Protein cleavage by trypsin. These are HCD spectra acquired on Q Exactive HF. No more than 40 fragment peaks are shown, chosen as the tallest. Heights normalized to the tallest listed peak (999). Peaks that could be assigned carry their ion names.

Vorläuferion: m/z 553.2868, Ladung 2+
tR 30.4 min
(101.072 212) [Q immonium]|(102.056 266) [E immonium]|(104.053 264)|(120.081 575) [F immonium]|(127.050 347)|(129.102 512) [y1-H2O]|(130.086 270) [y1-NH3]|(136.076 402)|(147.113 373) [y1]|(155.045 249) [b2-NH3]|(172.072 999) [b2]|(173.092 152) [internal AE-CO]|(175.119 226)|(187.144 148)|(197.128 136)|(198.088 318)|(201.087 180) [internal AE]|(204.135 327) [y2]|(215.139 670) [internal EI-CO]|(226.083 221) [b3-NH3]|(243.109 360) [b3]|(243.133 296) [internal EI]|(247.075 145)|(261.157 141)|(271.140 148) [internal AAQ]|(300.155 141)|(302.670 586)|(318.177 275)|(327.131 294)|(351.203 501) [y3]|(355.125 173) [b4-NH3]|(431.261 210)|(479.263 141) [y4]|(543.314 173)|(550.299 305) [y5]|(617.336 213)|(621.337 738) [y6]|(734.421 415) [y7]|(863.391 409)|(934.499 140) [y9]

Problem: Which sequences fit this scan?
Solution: GNAEIAAQFGK, probability 99%